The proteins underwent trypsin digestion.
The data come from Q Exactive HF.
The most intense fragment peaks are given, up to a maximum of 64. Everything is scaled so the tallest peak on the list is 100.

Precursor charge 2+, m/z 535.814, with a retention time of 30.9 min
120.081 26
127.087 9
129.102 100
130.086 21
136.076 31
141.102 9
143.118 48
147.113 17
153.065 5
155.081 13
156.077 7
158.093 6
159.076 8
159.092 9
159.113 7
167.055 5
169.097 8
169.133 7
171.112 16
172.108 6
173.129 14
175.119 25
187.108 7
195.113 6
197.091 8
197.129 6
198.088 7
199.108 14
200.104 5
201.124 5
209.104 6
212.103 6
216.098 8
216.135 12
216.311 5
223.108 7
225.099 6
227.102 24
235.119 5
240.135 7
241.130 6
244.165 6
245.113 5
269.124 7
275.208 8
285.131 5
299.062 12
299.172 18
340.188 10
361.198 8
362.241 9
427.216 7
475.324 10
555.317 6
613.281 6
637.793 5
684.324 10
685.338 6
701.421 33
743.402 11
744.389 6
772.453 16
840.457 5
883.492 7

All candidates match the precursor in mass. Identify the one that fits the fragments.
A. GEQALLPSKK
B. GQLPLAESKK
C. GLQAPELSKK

Answer: C

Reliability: 99%
Interpreted peaks: 129.102 [y_1-H2O], 130.086 [y_1-NH3], 143.118 [a_2], 147.113 [y_1], 171.112 [b_2], 275.208 [y_2], 299.172 [b_3], 340.188 [internal PEL], 362.241 [y_3], 427.216 [internal PELS], 475.324 [y_4], 555.317 [internal PELSK], 701.421 [y_6], 772.453 [y_7], 883.492 [y_8-NH3]